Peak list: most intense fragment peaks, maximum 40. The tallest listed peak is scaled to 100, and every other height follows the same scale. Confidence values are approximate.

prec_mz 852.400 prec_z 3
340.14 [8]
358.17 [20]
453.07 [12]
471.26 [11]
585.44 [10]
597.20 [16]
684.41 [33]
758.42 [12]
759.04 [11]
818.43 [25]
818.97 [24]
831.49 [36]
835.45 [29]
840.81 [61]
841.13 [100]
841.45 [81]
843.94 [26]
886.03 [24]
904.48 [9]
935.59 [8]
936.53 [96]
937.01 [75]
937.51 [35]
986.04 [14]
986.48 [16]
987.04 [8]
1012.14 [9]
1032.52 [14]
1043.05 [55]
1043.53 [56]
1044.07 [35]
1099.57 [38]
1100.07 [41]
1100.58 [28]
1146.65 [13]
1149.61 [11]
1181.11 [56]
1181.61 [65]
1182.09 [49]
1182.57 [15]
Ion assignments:
y12^2 758.42
y15^2 +APS 886.03
y16^2 +T 936.53
y17^2 +V 986.04
y18^2 +N 1043.05
y19^2 +L 1099.57
y20^2 +Y 1181.11
b3 +GHY 358.17
b4 +L 471.26
b6 +NV 684.41
b3-H2O 340.14
b4-H2O 453.07
b9-H2O 935.59
Candidate sequences:
* GHYLNVTAPSPEEM[Oxidation]YERAEFAK (high, 90%)
Chemical formula: C113H167N29O37S | Theoretical neutral mass: 2554.1798 Da | Intensity explained: 30% | Bonds covered: 7 of 21 | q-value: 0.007 | Neutral mass: 2554.178 Da

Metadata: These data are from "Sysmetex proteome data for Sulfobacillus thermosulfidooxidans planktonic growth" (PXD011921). Part of a biomining project studying planktonic and biofilm cells of acidophilic bacteria during bioleaching of chalcopyrite, with single and mixed species cultures and different inoculation orders. This dataset covers the proteome of planktonic Sulfobacillus thermosulfidooxidans cells. Conditions of this sample: organism: Sulfobacillus thermosulfidooxidans; strain: DSM 9293; genome: GCF_900176145.1; material: planktonic cells. Digest: trypsin. Instrument used: LTQ Orbitrap Elite. The fragment scans are low resolution (about ±0.5 m/z).